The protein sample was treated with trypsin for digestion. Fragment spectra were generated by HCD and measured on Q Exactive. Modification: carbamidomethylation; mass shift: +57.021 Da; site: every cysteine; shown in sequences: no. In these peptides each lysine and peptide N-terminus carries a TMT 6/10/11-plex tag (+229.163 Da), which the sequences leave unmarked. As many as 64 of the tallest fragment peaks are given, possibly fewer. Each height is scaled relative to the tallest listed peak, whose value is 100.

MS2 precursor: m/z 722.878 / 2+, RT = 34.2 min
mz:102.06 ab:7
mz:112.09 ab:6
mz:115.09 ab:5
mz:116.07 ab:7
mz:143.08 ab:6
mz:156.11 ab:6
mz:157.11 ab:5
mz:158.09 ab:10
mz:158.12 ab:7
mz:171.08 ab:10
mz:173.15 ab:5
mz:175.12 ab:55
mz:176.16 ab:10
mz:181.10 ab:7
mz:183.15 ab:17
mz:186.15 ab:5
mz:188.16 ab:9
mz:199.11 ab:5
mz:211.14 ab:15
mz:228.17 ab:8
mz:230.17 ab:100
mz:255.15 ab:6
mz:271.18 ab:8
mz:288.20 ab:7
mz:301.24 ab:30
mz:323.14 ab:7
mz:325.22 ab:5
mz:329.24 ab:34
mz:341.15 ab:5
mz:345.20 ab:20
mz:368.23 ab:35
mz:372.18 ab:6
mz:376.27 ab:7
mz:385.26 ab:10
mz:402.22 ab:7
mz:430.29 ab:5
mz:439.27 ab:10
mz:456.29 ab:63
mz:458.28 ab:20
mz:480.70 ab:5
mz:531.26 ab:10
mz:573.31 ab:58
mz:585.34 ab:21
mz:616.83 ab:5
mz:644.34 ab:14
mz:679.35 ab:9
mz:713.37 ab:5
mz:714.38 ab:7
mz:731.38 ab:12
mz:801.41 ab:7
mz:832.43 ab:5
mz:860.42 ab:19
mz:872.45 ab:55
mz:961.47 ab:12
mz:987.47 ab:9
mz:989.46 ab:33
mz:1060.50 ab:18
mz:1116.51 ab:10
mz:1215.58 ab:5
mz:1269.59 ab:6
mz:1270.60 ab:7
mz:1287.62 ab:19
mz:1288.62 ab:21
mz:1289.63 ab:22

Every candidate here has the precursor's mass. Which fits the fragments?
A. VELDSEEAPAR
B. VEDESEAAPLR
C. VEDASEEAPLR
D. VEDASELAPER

Answer: C

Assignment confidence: 99%
Peak assignments: immonium E at 102.06, immonium R-NH3 at 112.09, y1-H2O at 157.11, y1-NH3 at 158.09, y1 at 175.12, internal PL-CO at 183.15, internal PL at 211.14, tag ion at 230.17, y2-NH3 at 271.18, y2 at 288.20, a1 at 301.24, b1 at 329.24, y3-NH3 at 368.23, y3 at 385.26, a2 at 430.29, y4-NH3 at 439.27, y4 at 456.29, b2 at 458.28, b3 at 573.31, y5 at 585.34, b4 at 644.34, b5-H2O at 713.37, y6 at 714.38, b5 at 731.38, y7 at 801.41, a6 at 832.43, b6 at 860.42, y8 at 872.45, a7 at 961.47, y9 at 987.47, b7 at 989.46, b8 at 1060.50, y10 at 1116.51